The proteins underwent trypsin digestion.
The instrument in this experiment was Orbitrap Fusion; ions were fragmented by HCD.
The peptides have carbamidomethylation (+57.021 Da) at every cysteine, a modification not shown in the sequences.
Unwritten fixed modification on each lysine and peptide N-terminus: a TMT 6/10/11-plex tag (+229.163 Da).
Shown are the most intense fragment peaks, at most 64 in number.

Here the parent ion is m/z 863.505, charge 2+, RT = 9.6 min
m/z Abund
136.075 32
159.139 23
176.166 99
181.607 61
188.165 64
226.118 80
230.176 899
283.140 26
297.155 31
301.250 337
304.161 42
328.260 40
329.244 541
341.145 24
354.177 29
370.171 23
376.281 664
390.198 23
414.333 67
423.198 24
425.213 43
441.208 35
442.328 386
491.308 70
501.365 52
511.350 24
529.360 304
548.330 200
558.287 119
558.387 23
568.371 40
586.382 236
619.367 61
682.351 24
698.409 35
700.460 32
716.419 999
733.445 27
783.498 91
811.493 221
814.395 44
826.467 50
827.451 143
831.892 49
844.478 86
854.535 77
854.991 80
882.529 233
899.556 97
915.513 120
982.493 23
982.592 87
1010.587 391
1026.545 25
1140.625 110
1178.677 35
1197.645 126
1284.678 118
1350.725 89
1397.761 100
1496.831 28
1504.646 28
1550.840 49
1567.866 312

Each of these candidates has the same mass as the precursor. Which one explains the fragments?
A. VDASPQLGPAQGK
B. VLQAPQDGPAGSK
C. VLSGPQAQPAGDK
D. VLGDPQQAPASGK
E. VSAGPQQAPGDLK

The answer is C, VLSGPQAQPAGDK. Matching b and y ions: 6 for A, 6 for B, 20 for C, 6 for D and 4 for E.

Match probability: 0.99
What each peak is:
226.118 → internal PQ
283.140 → internal GPQ
297.155 → internal PQA
301.250 → a1+
329.244 → b1+
341.145 → internal PAGD
354.177 → internal GPQA
370.171 → internal SGPQ
376.281 → y1+
414.333 → a2+
425.213 → internal PQAQ
442.328 → b2+
491.308 → y2+
501.365 → a3+
511.350 → b3-H2O+
529.360 → b3+
548.330 → y3+
558.387 → a4+
568.371 → b4-H2O+
586.382 → b4+
619.367 → y4+
698.409 → y5-H2O+
716.419 → y5+
783.498 → a6+
811.493 → b6+
826.467 → y6-H2O+
827.451 → y6-NH3+
844.478 → y6+
854.535 → a7+
854.991 → precursor-NH3++
882.529 → b7+
915.513 → y7+
982.592 → a8+
1010.587 → b8+
1026.545 → y8-NH3+
1140.625 → y9+
1178.677 → b10+
1197.645 → y10+
1284.678 → y11+
1350.725 → b12+
1397.761 → y12+